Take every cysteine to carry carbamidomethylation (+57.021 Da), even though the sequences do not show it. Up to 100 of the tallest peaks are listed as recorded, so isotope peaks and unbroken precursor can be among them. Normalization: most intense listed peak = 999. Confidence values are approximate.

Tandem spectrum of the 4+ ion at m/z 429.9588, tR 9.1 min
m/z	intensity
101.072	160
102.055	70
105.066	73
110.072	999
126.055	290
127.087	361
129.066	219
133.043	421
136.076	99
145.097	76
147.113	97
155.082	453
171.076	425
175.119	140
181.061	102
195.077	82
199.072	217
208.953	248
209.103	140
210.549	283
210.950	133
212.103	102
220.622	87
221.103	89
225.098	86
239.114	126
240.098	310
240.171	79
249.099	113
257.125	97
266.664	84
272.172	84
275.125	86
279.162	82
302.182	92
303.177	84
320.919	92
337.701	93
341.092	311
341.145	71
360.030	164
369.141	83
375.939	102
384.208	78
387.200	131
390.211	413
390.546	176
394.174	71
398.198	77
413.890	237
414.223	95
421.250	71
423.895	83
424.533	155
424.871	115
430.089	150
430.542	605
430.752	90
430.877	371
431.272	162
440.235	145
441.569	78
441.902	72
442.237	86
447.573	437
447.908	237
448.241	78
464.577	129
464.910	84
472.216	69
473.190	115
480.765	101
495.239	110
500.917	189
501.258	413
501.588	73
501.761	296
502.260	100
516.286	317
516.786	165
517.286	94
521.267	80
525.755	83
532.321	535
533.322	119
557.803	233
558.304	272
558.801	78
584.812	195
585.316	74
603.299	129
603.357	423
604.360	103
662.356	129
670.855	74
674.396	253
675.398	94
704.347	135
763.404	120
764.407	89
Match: ESCTAHAASQAATQRK
Confidence: 99%
Competing matches: none close
Modifications: only the fixed ones
Monoisotopic mass: 1715.8009 Da
Error: +3.0 ppm
Share of listed intensity explained: 39%
Bond coverage: 10 of 15
Protein's organism: Homo sapiens
Residues whose order the peaks leave open: E1-S2, A8-Q10, T13-R15
Assignments:
mz,ion
110.072,imm H
532.321,y4
447.573,y13+++
603.357,y5
133.043,imm C(cam)
390.211,y11+++
516.286,y10++
674.396,y6
447.908,y13+++ isotope
413.890,y12+++
199.072,b2-H2O
584.812,y11++
500.917,y14+++
390.546,y11+++ isotope
516.786,y10++ isotope
101.072,imm Q
533.322,y4 isotope
604.360,y5 isotope
375.939,y14++++
480.765,y9++
147.113,y1
414.223,y12+++ isotope
675.398,y6 isotope
517.286,y10++ 2nd isotope
337.701,y6++
302.182,y5++
266.664,y4++
448.241,y13+++ 2nd isotope
585.316,y11++ isotope
670.855,y13++
102.055,a1

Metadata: Sampled organism(s): Homo sapiens. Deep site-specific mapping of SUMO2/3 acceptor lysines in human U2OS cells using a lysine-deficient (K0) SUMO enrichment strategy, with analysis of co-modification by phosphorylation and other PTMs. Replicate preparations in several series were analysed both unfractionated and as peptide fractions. Recorded for this sample: strain: U2OS; material: cells; method: Q Exactive HF; fraction: F3. Proteins were digested with trypsin. Fragmentation used: HCD.